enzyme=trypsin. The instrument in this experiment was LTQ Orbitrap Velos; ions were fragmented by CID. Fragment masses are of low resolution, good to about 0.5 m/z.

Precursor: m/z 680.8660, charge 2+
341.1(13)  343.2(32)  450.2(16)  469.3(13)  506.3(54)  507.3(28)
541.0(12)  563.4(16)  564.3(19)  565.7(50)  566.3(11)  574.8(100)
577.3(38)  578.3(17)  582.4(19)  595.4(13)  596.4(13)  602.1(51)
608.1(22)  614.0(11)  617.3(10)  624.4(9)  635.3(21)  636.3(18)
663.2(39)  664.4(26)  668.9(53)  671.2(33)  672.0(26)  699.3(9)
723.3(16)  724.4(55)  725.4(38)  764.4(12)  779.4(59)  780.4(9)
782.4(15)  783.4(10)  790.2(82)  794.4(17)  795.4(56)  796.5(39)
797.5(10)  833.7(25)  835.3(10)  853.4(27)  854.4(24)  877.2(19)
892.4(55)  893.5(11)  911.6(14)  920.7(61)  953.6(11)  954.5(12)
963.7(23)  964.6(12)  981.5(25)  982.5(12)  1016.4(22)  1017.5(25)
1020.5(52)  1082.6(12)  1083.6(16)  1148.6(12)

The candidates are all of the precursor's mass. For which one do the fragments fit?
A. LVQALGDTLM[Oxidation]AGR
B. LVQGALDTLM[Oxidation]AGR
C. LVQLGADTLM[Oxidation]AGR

Answer: B

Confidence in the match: confident, 99%
Assigned peaks: 341.1 is b3, 450.2 is y4, 469.3 is b5, 563.4 is y5, 564.3 is b6-18, 574.8 is y11^2+, 582.4 is b6, 624.4 is y12^2+, 779.4 is y7, 892.4 is y8, 911.6 is b9, 963.7 is y9, 964.6 is y9 13C, 1020.5 is y10, 1148.6 is y11